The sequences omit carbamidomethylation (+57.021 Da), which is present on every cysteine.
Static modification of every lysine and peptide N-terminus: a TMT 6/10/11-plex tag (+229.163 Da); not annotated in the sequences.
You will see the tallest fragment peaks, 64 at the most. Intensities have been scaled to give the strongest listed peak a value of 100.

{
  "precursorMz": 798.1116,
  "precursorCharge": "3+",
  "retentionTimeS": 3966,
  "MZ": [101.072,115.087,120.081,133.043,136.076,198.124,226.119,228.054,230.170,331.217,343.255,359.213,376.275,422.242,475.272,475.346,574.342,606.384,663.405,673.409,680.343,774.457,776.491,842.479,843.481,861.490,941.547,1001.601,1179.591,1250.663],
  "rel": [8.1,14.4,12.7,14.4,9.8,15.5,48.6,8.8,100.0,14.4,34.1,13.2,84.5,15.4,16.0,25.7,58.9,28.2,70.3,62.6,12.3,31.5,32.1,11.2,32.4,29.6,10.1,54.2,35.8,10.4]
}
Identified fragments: Imm-Q (101.072); Imm-C(cam) (133.043); internal PQ-CO (198.124); internal PQ (226.119); tag ion (230.170); b1 (331.217); y1 (376.275); b3 (475.272); y2 (475.346); b4 (574.342); y3 (606.384); y4 (663.405); b5 (673.409); b6 (774.457); y5 (776.491); b7-H2O (843.481); b7 (861.490); y7 (1001.601); b10 (1179.591)
Top candidate: TSGVVTSCTGVLPQLGMVK
Confidence: firm
Modifications: only the fixed ones; Monoisotopic mass: 2391.3271 Da; Mass error: -5.9 ppm; Explained intensity: 83%; Taxon: Danio rerio; Neutral mass: 2391.313 Da; Residues the ladder does not order: S2-G3, C8-G10, V11-L12, P13-Q14

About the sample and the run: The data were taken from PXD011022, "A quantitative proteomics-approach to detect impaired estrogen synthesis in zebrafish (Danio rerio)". Sample organism: Danio rerio. The sample: material: testis; time: 21 days exposure. The sample was digested using trypsin. Data acquired on Q Exactive.